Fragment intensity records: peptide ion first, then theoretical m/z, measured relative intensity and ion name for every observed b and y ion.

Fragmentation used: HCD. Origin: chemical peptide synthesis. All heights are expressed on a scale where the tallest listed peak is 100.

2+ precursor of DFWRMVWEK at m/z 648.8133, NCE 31
835.392 | 100 "b6"
1021.471 | 82 "b7"
1150.514 | 80 "b8"
147.113 | 77 "y1"
591.300 | 48 "y8++"
462.235 | 36 "y3"
276.155 | 27 "y2"
736.324 | 21 "b5"
1034.524 | 20 "y7"
605.283 | 18 "b4"
692.344 | 8 "y5"
517.766 | 6 "y7++"

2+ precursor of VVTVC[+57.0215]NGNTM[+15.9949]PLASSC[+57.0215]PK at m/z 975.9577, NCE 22
859.434 | 100 "y8"
876.889 | 58 "y16++"
578.260 | 53 "y5"
1552.655 | 45 "y14"
826.365 | 31 "y15++"
776.831 | 30 "y14++"
1278.582 | 30 "y12"
1392.625 | 30 "y13"
244.166 | 29 "y2"
1092.481 | 27 "b10"
649.297 | 26 "y6"
1006.470 | 23 "y9"
1107.517 | 19 "y10"
300.192 | 17 "b3"
1373.655 | 15 "b13"
491.228 | 13 "y4"
404.196 | 13 "y3"
1221.560 | 12 "y11"
399.260 | 9 "b4"
673.334 | 9 "b6"
1302.618 | 9 "b12"
945.446 | 9 "b9"
199.144 | 9 "b2"
559.291 | 8 "b5"
1707.750 | 7 "b16"
844.398 | 5 "b8"
1752.771 | 4 "y16"
730.355 | 3 "b7"
1460.687 | 3 "b14"
926.424 | 3 "y17++"

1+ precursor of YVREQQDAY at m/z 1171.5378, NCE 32
919.427 | 100 "b7"
1008.474 | 28 "y8"
548.283 | 7 "b4"
419.240 | 7 "b3"
263.139 | 5 "b2"
990.464 | 5 "b8"
804.400 | 4 "b6"
909.406 | 4 "y7"
676.341 | 3 "b5"

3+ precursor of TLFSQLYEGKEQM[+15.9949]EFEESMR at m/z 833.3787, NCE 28
215.139 | 100 "b2"
904.877 | 74 "y14++"
961.419 | 60 "y15++"
1068.964 | 40 "y17++"
758.824 | 35 "y12++"
1142.498 | 33 "y18++"
823.345 | 26 "y13++"
927.388 | 19 "y7"
522.234 | 19 "y4"
175.119 | 17 "y1"
362.207 | 16 "b3"
651.277 | 16 "y5"
690.382 | 10 "b6"
1074.423 | 9 "y8"
393.191 | 9 "y3"
798.345 | 8 "y6"
449.239 | 7 "b4"
1331.524 | 7 "y10"
577.298 | 7 "b5"
730.313 | 6 "y11++"

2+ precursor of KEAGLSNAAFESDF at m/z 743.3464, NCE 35
166.086 | 100 "y1"
281.113 | 54 "y2"
842.437 | 47 "b9"
771.400 | 25 "b8"
499.287 | 19 "b5"
386.203 | 19 "b4"
989.505 | 16 "b10"
700.362 | 14 "b7"
329.182 | 12 "b3"
368.145 | 11 "y3"
586.320 | 8 "b6"
258.145 | 8 "b2"
1118.548 | 6 "b11"
421.722 | 3 "b9++"
350.685 | 3 "b7++"
1205.580 | 2 "b12"
1320.607 | 1 "b13"
559.777 | 1 "b11++"

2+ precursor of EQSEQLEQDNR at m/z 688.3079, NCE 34
661.290 | 100 "y5"
289.162 | 99 "y2"
1118.507 | 91 "y9"
774.374 | 87 "y6"
532.247 | 68 "y4"
902.433 | 49 "y7"
258.108 | 37 "b2"
345.140 | 32 "b3"
404.189 | 30 "y3"
1031.475 | 25 "y8"
175.119 | 18 "y1"
474.183 | 3 "b4"
602.242 | 1 "b5"
715.326 | 1 "b6"
451.720 | 1 "y7++"
331.149 | 1 "y5++"